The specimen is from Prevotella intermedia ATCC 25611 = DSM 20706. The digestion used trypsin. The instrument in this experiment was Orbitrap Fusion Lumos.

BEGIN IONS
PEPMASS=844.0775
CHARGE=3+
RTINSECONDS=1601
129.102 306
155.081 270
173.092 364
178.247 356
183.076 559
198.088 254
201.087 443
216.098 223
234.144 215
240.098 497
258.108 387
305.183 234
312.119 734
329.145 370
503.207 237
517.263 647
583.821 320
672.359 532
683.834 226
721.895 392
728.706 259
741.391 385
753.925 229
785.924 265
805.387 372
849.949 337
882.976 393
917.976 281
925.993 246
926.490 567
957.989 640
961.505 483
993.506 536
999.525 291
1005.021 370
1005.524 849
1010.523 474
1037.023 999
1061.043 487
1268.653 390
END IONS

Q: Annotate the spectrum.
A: y1-H2O 129.10, a2 173.09, b2-H2O 183.08, internal QS-H2O 198.09, b2 201.09, internal QS 216.10, y2 234.14, internal EQ-H2O 240.10, internal EQ 258.11, y3 305.18, b3-H2O 312.12, internal AEQ 329.15, y12^2 672.36, y13^2 721.90, y7-CH4SO 741.39, y14-CH4SO^2 753.93, y14^2 785.92, y7 805.39, y15^2 849.95, y17-CH4SO^2 925.99, y17^2 957.99, y18-CH4SO^2 961.51, y18^2 993.51, y19-CH4SO^2 1005.02, y19-CH4SO^2 isotope 1005.52, y10-CH4SO 1010.52, y19^2 1037.02

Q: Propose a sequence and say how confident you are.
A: {"EAEQSASEQQVLRPATPM(ox)QQASK": 0.99}

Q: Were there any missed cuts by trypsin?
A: It has none.

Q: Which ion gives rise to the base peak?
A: The peak at m/z 1037.023 is y19^2: the last 19 residues (SASEQQVLRPATPMQQASK), charge 2+.